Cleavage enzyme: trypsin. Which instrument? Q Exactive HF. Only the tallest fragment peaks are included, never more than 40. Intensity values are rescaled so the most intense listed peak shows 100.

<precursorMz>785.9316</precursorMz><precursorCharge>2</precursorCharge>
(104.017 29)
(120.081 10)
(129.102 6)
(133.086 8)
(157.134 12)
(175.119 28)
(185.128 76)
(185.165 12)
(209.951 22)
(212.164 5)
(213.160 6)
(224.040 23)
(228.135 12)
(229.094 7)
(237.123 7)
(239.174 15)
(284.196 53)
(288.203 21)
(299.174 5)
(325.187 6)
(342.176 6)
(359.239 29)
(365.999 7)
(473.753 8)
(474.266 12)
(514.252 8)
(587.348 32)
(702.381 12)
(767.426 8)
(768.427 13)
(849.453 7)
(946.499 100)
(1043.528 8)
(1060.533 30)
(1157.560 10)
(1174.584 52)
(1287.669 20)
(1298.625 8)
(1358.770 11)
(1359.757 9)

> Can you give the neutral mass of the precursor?
1569.849 Da = 2 × (m/z − 1.00728).

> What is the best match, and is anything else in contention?
LAVINNPFDIDAIR [almost certain]

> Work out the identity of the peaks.
175.119 = y1; 288.203 = y2; 359.239 = y3; 474.266 = y4; 587.348 = y5; 702.381 = y6; 849.453 = y7; 946.499 = y8; 473.753 = y8²⁺; 1060.533 = y9; 1174.584 = y10; 1287.669 = y11; 185.128 = b2; 284.196 = b3; 1157.560 = y10-NH3; 157.134 = a2; 185.165 = internal-VI-CO; 213.160 = internal-VI; 228.135 = internal-IN; 229.094 = internal-NN; 342.176 = internal-INN; 120.081 = F immonium

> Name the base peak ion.
At m/z 946.499: y8, corresponding to the last 8 residues (PFDIDAIR), charge 1+.

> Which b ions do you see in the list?
b2 and b3.

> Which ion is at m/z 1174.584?
The signal at m/z 1174.584 is annotated y10: the last 10 residues (NNPFDIDAIR), charge 1+.

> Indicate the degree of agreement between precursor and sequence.
The theoretical m/z is 785.9330, which gives an error of -1.8 ppm.